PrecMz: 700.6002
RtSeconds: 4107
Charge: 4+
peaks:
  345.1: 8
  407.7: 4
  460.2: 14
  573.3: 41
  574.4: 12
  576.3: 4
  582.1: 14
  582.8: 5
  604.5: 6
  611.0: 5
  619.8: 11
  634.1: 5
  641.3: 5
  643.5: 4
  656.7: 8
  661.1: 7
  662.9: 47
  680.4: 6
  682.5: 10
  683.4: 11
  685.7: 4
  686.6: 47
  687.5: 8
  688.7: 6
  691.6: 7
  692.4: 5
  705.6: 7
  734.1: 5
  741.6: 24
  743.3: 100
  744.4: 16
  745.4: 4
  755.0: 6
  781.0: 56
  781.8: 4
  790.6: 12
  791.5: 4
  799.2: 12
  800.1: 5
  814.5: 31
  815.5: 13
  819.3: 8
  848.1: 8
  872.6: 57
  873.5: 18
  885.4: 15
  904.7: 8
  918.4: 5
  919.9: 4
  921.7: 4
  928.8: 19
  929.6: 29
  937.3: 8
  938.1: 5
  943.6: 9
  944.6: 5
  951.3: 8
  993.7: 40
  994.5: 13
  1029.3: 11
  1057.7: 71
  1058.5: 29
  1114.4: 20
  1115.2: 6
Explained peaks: y3 = 345.1, y4 = 460.2, y5 = 573.3, y5 isotope = 574.4, b5 = 576.3, b15^3 = 582.1, b16^3 = 619.8, b17^3 = 662.9, y6 or b18^3 = 686.6, b13^2 = 741.6, y7 = 743.3, y7 isotope = 744.4, b21^3 = 781.0, b14^2 = 799.2, y8 = 814.5, y8 isotope = 815.5, b22^3 = 819.3, b15^2 = 872.6, b24^3 or y24-H2O^3 = 885.4, y16^2 = 904.7, b16^2 = 928.8, y9 = 943.6, y9 isotope = 944.6, b17^2 = 993.7, b18^2 = 1029.3, b19^2 = 1057.7, b20^2 = 1114.4
Sequences that fit: {"KNIGYDVSDDKFVDM[Oxidation]LEAGIIDPTK": "very strong, 99%"}
Chemical formula: C123H195N29O43S
Calculated mass: 2798.3684 Da
Error: +1.2 ppm
Cleavages seen: 12 of 24
Precursor neutral mass: 2798.372 Da

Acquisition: Recorded for this sample: run type: fraction series; organism: Methanosaeta and Candidatus Velamenicoccus archaeovorus (enrichment culture); material: cells; medium: methanogenic medium with limonene as carbon source; extract: 10 000 S pellet (10kS cells); fraction: gel slice 04. Proteolysis was carried out with trypsin. MS instrument: LTQ Orbitrap Velos | fragmentation: CID. Fragments were measured at unit resolution, so match them within 0.5 m/z.